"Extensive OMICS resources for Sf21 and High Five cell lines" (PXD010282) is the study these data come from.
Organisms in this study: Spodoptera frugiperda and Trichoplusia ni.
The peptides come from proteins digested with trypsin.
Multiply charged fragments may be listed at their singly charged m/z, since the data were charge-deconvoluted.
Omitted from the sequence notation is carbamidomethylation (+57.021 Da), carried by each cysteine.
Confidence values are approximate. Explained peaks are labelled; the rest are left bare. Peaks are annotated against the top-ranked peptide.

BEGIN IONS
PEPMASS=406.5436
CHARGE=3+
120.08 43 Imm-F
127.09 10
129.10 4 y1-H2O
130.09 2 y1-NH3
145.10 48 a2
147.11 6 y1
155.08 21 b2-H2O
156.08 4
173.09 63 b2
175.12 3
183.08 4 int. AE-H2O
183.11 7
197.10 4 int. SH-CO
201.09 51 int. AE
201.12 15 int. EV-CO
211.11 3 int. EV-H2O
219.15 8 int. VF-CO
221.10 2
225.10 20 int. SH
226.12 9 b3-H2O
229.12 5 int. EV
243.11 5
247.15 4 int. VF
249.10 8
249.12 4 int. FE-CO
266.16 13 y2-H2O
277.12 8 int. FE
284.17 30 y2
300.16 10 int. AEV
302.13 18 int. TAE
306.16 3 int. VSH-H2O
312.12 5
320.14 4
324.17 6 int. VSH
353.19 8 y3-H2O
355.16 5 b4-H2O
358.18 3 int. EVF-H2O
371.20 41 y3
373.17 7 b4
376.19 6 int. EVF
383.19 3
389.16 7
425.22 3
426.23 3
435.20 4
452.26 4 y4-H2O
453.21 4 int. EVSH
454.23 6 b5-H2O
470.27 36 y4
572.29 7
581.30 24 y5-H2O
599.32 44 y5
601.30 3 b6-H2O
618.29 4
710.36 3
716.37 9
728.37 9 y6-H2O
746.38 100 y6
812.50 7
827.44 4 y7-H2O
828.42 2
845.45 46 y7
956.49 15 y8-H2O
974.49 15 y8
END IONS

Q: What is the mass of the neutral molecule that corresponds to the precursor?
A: 1216.609 Da, obtained as 3 × (m/z − 1.00728).

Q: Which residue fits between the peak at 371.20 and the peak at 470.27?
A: A residue mass of 99.07, that of valine (V), matches the observed gap of 99.07.

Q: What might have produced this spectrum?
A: ATAEVFEVSHK, probability 99%

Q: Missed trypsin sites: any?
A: No missed cleavages.